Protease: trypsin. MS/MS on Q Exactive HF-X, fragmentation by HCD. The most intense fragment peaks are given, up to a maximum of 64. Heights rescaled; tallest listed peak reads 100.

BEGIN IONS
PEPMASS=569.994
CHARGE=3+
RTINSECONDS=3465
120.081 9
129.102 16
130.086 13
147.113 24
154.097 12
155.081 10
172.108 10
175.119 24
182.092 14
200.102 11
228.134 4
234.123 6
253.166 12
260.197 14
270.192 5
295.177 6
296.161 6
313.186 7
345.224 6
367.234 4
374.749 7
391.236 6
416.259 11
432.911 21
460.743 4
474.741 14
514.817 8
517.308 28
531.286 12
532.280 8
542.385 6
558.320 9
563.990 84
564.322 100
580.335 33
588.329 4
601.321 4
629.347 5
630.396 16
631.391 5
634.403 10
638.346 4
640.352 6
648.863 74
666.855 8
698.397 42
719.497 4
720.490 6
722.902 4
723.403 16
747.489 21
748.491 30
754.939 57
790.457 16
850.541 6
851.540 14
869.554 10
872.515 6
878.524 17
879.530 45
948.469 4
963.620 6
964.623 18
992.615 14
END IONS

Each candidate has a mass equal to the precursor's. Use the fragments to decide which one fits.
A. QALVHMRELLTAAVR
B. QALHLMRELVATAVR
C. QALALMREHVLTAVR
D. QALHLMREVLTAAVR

A: QALVHMRELLTAAVR.

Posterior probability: 99%
Matched peaks:
* 172.108 = a_2+
* 175.119 = y_1+
* 182.092 = b_2-H2O+
* 200.102 = b_2+
* 295.177 = b_3-H2O+
* 296.161 = b_3-NH3+
* 313.186 = b_3+
* 345.224 = y_3+
* 416.259 = y_4+
* 474.741 = b_8-NH3++
* 514.817 = y_9++
* 517.308 = y_5+
* 531.286 = b_9-NH3++
* 563.990 = precursor-H2O+++
* 564.322 = precursor-NH3+++
* 580.335 = y_10++
* 630.396 = y_6+
* 638.346 = b_11-NH3++
* 640.352 = y_11-NH3++
* 648.863 = y_11++
* 698.397 = y_12++
* 754.939 = y_13++
* 790.457 = y_14++
* 872.515 = y_8+
* 948.469 = b_8-NH3+
Probable second peptide in the scan: IRLPPGIMIK, 2+, precursor 569.36. Ions: y_1+ 147.113, y_2+ 260.197, b_2+ 270.192, y_3+ 391.236, b_6+ 634.403, b_7+ 747.489, b_8+ 878.524